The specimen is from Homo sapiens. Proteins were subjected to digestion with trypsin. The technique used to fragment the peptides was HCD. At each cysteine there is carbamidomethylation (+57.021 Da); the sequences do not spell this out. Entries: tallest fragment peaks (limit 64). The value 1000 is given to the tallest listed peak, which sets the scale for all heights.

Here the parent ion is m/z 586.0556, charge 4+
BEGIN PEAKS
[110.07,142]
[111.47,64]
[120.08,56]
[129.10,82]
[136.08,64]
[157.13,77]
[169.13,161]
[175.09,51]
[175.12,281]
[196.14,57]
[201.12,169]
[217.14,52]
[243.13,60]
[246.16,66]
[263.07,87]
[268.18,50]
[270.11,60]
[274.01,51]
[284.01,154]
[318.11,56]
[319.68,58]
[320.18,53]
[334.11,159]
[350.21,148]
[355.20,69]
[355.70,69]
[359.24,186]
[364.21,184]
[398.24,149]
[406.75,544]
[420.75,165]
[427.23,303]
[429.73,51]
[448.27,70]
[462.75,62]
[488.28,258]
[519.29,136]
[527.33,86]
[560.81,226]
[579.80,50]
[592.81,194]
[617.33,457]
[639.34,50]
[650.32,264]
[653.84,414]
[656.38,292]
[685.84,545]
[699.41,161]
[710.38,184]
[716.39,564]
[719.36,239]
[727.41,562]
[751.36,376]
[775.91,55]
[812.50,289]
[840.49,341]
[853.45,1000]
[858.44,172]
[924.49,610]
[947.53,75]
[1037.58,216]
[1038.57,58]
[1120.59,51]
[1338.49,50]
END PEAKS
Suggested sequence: KRLEEALMADM[+15.9949]LAHVEELAR, 99%
PTMs: oxidation on M11
Formula: C99H169N29O32S2
Calculated mass: 2340.1930 Da
Explained intensity: 79%
Protein match: Methyl-CpG-binding domain protein 3 (MBD3, O95983)
Position in protein: 237-256
Protein's organism: Homo sapiens
Order taken from the database: K1-E4
What each peak is: y1 = 175.12, y2 = 246.16, y3 = 359.24, y4 = 488.28, y5 = 617.33, y6 = 716.39, y7 = 853.45, y7(2+) = 427.23, y8 = 924.49, y8(2+) = 462.75, y9 = 1037.58, y9(2+) = 519.29, y10(2+) = 592.81, y11(2+) = 650.32, y12(2+) = 685.84, y13(2+) = 751.36, b4 = 527.33, b5 = 656.38, b6 = 727.41, b6(2+) = 364.21, b7 = 840.49, b7(2+) = 420.75, y10-CH4SO(2+) = 560.81, y12-CH4SO(2+) = 653.84, y13-CH4SO(2+) = 719.36, b2-NH3 = 268.18, b5-NH3 = 639.34, b5-H2O(2+) = 319.68, b5-NH3(2+) = 320.18, b6-NH3 = 710.38, b6-H2O(2+) = 355.20, b6-NH3(2+) = 355.70, a6 = 699.41, a7 = 812.50, internal LE = 243.13, internal DM[+15.9949] = 263.07, internal MAD = 318.11, internal ADM[+15.9949] = 334.11, H immonium = 110.07